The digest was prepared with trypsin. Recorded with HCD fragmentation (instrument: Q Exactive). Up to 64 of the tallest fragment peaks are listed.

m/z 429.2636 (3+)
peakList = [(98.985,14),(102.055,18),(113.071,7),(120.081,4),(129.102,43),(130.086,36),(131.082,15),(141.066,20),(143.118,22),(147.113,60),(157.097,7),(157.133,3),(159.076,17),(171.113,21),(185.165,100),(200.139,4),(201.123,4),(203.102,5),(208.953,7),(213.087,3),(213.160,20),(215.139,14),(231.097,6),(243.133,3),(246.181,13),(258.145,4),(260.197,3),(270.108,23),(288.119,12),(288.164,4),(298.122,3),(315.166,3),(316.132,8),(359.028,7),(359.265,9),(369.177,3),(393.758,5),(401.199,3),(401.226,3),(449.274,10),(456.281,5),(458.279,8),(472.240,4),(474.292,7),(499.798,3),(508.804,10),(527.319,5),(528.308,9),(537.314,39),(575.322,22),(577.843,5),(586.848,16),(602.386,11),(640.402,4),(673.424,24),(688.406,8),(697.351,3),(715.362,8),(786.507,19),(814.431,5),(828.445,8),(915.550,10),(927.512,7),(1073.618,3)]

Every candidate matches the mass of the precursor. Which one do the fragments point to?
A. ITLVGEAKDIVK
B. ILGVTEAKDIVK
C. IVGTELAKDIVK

Answer C: IVGTELAKDIVK.

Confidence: confident
Interpreted peaks:
ion	m/z
y1+	147.113
y2+	246.181
y3+	359.265
y4+	474.292
y5+	602.386
y6+	673.424
y7+	786.507
y7++	393.758
y8+	915.550
y8++	458.279
y9++	508.804
y10+	1073.618
y10++	537.314
y11++	586.848
b2+	213.160
b9+	927.512
y1-H2O+	129.102
y1-NH3+	130.086
y4-H2O+	456.281
y8-H2O++	449.274
y9-H2O++	499.798
y10-H2O++	528.308
y11-H2O++	577.843
a2+	185.165
internal GT-CO	131.082
internal GT-H2O	141.066
internal VG	157.097
internal GT	159.076
internal AK	200.139
internal TE-CO	203.102
internal TE-H2O	213.087
internal EL-CO	215.139
internal TE	231.097
internal EL	243.133
internal VGT	258.145
internal GTE-H2O	270.108
internal GTE	288.119
internal AKD	315.166
immonium E	102.055